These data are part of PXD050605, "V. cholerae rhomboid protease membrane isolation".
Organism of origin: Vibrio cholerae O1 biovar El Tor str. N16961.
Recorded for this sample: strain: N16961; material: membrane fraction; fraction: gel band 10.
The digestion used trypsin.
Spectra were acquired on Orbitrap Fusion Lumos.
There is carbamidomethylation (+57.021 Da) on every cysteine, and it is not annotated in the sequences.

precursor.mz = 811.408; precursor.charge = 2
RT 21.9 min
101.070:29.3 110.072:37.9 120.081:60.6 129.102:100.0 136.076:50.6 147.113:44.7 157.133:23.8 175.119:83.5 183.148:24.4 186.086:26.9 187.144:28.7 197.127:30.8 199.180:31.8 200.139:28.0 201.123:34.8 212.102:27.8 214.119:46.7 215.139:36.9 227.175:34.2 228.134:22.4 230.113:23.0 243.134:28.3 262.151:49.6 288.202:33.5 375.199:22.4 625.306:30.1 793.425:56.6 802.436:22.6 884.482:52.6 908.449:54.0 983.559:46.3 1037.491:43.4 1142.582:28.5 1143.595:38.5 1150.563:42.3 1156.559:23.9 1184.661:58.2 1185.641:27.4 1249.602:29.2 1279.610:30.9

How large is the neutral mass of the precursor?
1620.801 Da, i.e. (m/z − 1.00728) × 2.

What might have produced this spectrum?
1) GATIELEDGVEGYIR (0.99)

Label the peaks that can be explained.
175.119,y1 +R
288.202,y2 +I
793.425,y7
908.449,y8 +D
1037.491,y9 +E
1150.563,y10 +L
1279.610,y11 +E
230.113,b3 +GAT
212.102,b3-H2O
101.070,a2
136.076,imm Y

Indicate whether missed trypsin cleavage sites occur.
None were missed.

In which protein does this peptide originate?
30S ribosomal protein S1 (VC_1915, Q9KQT3), residues 465 to 479.

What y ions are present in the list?
y1, y2, y7, y8, y9, y10 and y11.